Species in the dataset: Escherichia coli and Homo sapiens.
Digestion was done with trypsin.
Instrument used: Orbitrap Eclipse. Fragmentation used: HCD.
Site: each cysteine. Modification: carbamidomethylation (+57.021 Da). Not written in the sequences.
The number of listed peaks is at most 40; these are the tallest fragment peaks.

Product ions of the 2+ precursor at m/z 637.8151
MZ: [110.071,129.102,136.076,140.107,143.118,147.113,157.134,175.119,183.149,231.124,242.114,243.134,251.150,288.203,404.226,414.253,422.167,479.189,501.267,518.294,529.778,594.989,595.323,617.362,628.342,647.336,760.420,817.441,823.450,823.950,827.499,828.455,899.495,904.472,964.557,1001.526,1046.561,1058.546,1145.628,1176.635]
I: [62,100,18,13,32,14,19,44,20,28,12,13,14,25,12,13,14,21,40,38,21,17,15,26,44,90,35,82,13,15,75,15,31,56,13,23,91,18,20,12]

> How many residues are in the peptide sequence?
Residue count: 12.

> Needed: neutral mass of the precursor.
1273.616 Da; that is (m/z − 1.00728) times 2.

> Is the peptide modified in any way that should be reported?
No.

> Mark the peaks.
175.119,y1
288.203,y2
518.294,y4
647.336,y5
760.420,y6
817.441,y7
904.472,y8
1001.526,y9
501.267,y9++
1058.546,y10
529.778,y10++
242.114,int. SGP

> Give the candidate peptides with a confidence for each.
{"ESGPSGIETELR": 0.99}
Looks chimeric with: KHLEINPDHPIVETLR/3 at m/z 637.69, with y5 617.362, y7 827.499, y8 964.557, y10 1176.635